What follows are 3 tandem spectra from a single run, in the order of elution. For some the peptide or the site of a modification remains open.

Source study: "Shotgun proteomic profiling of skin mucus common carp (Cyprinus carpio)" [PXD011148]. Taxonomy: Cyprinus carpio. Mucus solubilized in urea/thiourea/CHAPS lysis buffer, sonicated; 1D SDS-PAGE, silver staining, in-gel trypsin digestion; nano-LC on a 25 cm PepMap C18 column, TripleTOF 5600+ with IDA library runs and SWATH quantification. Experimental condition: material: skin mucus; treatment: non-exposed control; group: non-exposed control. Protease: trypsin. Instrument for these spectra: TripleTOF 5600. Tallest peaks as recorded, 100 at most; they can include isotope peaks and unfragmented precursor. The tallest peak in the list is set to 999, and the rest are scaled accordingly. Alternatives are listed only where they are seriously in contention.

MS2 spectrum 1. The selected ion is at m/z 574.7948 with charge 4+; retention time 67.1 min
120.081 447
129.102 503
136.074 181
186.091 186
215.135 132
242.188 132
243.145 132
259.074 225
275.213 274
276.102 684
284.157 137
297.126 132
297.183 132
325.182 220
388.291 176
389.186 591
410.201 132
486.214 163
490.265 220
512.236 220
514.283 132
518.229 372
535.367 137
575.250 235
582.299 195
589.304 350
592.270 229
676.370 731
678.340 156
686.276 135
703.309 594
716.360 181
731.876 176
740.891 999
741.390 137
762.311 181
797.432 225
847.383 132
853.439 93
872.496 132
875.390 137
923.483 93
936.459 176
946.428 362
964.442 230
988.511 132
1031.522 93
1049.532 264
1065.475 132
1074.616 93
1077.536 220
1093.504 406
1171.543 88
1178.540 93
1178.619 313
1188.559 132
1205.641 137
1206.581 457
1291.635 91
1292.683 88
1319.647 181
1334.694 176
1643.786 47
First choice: M[Oxidation]QLEGQIESMREELAFLKK
Reliability: very strong, 99%
Alternatives: -
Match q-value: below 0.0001; Precursor neutral mass: 2295.150 Da; Stretches of unproven order: M1-Q2, G5-Q6, S9-A15
Ions assigned:
imm F	120.081
y1-H2O	129.102
internal LK	242.188
b2-NH3	259.074
y2	275.213
b2	276.102
y3	388.291
b3	389.186
b4	518.229
y4	535.367
y11++	676.370
b6-NH3	686.276
b6	703.309
y12-H2O++	731.876
y12++	740.891
y12++ isotope	741.390
y13++	797.432
b16-NH3++	946.428
y11-NH3	1334.694

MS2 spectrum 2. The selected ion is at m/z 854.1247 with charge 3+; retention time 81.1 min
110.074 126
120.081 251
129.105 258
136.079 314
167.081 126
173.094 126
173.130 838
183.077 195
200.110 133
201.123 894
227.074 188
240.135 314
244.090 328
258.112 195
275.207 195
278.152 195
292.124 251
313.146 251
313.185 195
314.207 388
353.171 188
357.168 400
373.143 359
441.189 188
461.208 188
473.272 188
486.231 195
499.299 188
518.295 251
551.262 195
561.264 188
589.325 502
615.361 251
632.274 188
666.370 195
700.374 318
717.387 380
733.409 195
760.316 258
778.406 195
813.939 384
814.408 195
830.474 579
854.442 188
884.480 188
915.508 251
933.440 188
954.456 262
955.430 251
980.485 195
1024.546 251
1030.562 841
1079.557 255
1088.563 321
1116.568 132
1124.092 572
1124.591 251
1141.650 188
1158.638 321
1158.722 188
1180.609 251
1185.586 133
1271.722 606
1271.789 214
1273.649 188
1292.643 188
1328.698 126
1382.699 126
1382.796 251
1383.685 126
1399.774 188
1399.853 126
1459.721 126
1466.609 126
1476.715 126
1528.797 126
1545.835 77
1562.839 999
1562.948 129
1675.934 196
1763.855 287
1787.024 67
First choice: SILAQEDQIYQLQSILQANEKK
Reliability: very strong, 99%
Alternatives: -
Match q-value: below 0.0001; Precursor neutral mass: 2559.352 Da; Stretches of unproven order: S1-I2, E6-Q8, Q13-I15, N19-E20
Ions assigned:
a2	173.130
b2	201.123
internal DQ	244.090
y2	275.207
internal LAQ	313.185
b3	314.207
y4	518.295
y5	589.325
y6-NH3	700.374
y6	717.387
y7	830.474
b9-H2O	980.485
y17++	1024.546
y18-H2O++	1079.557
y18++	1088.563
y19++	1124.092
y19++ isotope	1124.591
y10	1158.638
y20++	1180.609
y11	1271.722
y12	1399.774
y13-NH3	1545.835
y13	1562.839
y14	1675.934

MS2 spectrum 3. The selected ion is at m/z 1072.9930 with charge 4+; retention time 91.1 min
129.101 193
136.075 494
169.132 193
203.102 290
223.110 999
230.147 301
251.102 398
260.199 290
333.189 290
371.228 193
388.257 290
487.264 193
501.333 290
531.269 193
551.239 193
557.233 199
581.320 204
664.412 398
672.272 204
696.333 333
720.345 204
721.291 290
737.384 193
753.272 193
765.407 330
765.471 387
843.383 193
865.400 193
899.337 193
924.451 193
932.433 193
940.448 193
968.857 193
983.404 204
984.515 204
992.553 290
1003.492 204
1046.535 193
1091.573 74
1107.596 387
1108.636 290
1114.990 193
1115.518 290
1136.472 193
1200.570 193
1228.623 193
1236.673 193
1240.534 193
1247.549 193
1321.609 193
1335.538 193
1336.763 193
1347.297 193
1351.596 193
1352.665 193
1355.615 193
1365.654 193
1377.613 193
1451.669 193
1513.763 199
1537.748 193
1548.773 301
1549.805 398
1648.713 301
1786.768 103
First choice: SYFDEEM[Oxidation]NQILKDEGDDTKGFFDPNTEDNLTYLQLK
Reliability: weak, 60%
Alternatives: -
Precursor neutral mass: 4287.943 Da
Ions assigned:
y1-H2O	129.101
imm Y	136.075
a2	223.110
b2	251.102
y2	260.199
internal KGF	333.189
y3-NH3	371.228
y3	388.257
y4	501.333
y5	664.412
b6-H2O	753.272
y9	1107.596
y23-H2O++	1321.609
y13	1548.773